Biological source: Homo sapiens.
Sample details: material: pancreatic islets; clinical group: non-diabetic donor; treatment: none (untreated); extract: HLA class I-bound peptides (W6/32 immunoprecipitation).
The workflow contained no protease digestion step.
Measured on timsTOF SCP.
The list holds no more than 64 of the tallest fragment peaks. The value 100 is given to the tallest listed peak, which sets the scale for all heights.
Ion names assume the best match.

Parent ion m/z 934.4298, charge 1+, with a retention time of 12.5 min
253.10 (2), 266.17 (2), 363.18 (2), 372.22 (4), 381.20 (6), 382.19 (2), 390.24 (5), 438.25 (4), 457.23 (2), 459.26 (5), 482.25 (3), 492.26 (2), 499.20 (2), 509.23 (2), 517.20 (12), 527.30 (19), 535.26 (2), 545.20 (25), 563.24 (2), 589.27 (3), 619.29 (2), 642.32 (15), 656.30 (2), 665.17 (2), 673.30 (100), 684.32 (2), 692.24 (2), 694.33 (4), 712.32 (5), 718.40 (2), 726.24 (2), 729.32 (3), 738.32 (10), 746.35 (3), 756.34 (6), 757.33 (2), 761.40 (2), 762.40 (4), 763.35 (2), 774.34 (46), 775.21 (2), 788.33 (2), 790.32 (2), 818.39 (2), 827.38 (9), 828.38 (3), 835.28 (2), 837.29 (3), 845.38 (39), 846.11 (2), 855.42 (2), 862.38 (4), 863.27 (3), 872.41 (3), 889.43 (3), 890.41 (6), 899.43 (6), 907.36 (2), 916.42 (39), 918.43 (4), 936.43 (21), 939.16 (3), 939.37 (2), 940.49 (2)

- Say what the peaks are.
  390.24 y4, 527.30 y5, 642.32 y6, 545.20 b4, 673.30 b5, 774.34 b6, 845.38 b7, 372.22 y4-H2O, 756.34 b6-H2O, 517.20 a4, 746.35 a6, 916.42 p-H2O, 253.10 internal DH, 266.17 internal HK, 381.20 internal DHK, 438.25 internal HKTA, 382.19 internal DHK iso1, 757.33 b6-H2O iso1

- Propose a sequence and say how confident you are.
  1. YEDHKTAA (confidence 0.99)

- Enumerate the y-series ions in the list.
  y4, y5 and y6.